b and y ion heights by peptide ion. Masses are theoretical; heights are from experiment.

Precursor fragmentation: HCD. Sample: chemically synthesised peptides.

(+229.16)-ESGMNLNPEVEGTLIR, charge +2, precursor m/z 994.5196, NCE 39
175.119 6498 [y_1]
288.203 800 [y_2]
359.213 6401 [b_1]
401.287 700 [y_3]
446.245 2700 [b_2]
502.335 400 [y_4]
503.266 3798 [b_3]
559.356 7597 [y_5]
634.307 3798 [b_4]
688.399 1300 [y_6]
748.350 8900 [b_5]
787.467 3899 [y_7]
815.417 200 [y_15^2]
861.434 4899 [b_6]
916.510 700 [y_8]
975.477 9999 [b_7]
1013.563 7299 [y_9]
1072.529 400 [b_8]
1127.605 2900 [y_10]
1201.572 1500 [b_9]
1240.690 1500 [y_11]
1300.641 500 [b_10]
1354.733 1300 [y_12]
1429.683 600 [b_11]
1485.773 500 [y_13]
1542.794 1000 [y_14]
1629.827 1600 [y_15]
1813.920 400 [b_15]

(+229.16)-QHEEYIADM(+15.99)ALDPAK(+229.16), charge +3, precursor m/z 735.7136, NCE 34
272.686 1100 [y_3^2]
312.669 400 [b_3^2]
330.200 100 [y_4^2]
358.229 300 [b_1]
376.276 2300 [y_1]
377.190 2199 [b_4^2]
447.313 1000 [y_2]
458.722 4399 [b_5^2]
495.288 500 [b_2]
515.264 1400 [b_6^2]
544.366 9999 [y_3]
550.782 900 [b_7^2]
608.296 5698 [b_8^2]
624.330 500 [b_3]
659.393 2600 [y_4]
681.813 1999 [b_9^2]
717.332 500 [b_10^2]
726.884 100 [y_11^2]
753.373 1000 [b_4]
772.477 800 [y_5]
831.388 100 [b_12^2]
843.514 500 [y_6]
916.436 1400 [b_5]
1029.520 1100 [b_6]
1100.557 500 [b_7]
1215.584 300 [b_8]

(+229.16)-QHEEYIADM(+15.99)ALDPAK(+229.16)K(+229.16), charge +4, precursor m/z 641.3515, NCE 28
248.147 100 [b_2^2]
301.213 200 [y_4^3]
312.669 500 [b_3^2]
367.270 100 [y_2^2]
376.276 600 [y_1]
377.190 2800 [b_4^2]
402.789 100 [y_3^2]
449.941 200 [y_8^3]
451.315 9999 [y_4^2]
458.722 7402 [b_5^2]
488.283 200 [y_9^3]
495.288 500 [b_2]
508.829 3701 [y_5^2]
511.962 200 [y_10^3]
515.264 2600 [b_6^2]
549.657 300 [y_11^3]
550.782 1400 [b_7^2]
565.371 3999 [y_6^2]
600.889 3000 [y_7^2]
604.011 100 [y_12^3]
608.296 3200 [b_8^2]
624.330 200 [b_3]
674.407 1500 [y_8^2]
681.813 1899 [b_9^2]
717.332 1300 [b_10^2]
731.921 2700 [y_9^2]
753.373 600 [b_4]
767.439 3798 [y_10^2]
773.874 100 [b_11^2]
823.981 600 [y_11^2]
831.388 700 [b_12^2]
901.624 200 [y_4]
905.513 200 [y_12^2]
916.436 800 [b_5]
1029.520 700 [b_6]
1100.557 300 [b_7]

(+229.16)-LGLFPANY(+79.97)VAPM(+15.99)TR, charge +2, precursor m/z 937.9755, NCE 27
175.119 1600 [y_1]
276.167 800 [y_2]
343.254 3401 [b_1]
400.276 1500 [b_2]
513.360 4699 [b_3]
520.255 2300 [y_4]
591.292 800 [y_5]
608.265 300 [y_10^2]
660.428 9999 [b_4]
681.799 200 [y_11^2]
757.481 200 [b_5]
828.518 500 [b_6]
933.390 200 [y_7]
942.561 400 [b_7]
1047.433 300 [y_8]
1118.470 300 [y_9]
1185.591 200 [b_8]
1215.523 3300 [y_10]
1284.659 400 [b_9]
1355.696 1200 [b_10]
1362.591 800 [y_11]
1532.697 500 [y_13]

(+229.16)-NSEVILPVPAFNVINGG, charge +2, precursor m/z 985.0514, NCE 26
247.104 300 [y_3]
360.188 500 [y_4]
560.288 400 [b_3]
573.299 300 [y_6]
659.356 1000 [b_4]
772.440 3701 [b_5]
885.524 7699 [b_6]
888.457 2900 [y_9]
982.577 400 [b_7]
1081.646 9999 [b_8]
1084.579 1800 [y_11]
1197.663 900 [y_12]
1249.735 500 [b_10]
1396.804 500 [b_11]
1609.915 500 [b_13]

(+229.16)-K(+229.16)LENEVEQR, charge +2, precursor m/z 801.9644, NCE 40
175.119 6899 [y_1]
303.178 9999 [y_2]
432.220 800 [y_3]
472.302 1600 [b_4^2]
531.289 3200 [y_4]
536.824 7499 [b_5^2]
586.358 2800 [b_6^2]
587.428 3701 [b_1]
650.879 3100 [b_7^2]
660.331 700 [y_5]
700.512 1200 [b_2]
714.909 1700 [b_8^2]
774.374 2500 [y_6]
829.555 1400 [b_3]
903.417 800 [y_7]
943.598 1100 [b_4]
1016.501 1600 [y_8]
1072.640 2600 [b_5]
1171.709 1000 [b_6]
1300.751 1400 [b_7]